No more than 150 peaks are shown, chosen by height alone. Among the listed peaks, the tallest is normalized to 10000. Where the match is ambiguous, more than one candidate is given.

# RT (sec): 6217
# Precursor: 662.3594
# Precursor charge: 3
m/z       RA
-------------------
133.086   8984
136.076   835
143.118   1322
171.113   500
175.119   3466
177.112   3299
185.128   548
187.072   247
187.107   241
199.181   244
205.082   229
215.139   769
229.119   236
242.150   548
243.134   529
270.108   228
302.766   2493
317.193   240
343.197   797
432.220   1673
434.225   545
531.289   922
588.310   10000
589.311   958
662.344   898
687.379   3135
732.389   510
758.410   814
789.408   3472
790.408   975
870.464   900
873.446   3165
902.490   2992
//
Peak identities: 175.119 is y1 +R; 317.193 is y3 +AA; 432.220 is y4 +D; 531.289 is y5 +V; 588.310 is y6 +G; 687.379 is y7 +V; 758.410 is y8 +A; 873.446 is y9 +D; 343.197 is b4; 143.118 is internal-AV-CO; 171.113 is internal-AV; 187.072 is internal-DA; 215.139 is internal-TI; 229.119 is internal-DL; 243.134 is internal-LE; 589.311 is y6 isotope
Shortlist: {"AGTIVTLEDLVDAVGVDAAR": "very likely"}
PTMs: none; Chemical formula: C85H145N23O31; Calculated mass: 1984.0477 Da; Precursor mass error: +4.4 ppm; Intensity explained: 51%; Bond coverage: 9 of 19; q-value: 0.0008; Precursor neutral mass: 1984.056 Da; Order not shown by the fragments: A1-I4, V5-V11

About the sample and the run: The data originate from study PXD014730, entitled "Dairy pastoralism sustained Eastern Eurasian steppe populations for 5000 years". Sample details: organism: Homo sapiens (ancient); material: dental calculus; extract: demineralized, SP3 protein extraction. Peptides were produced with trypsin as the protease. Instrument = Q Exactive.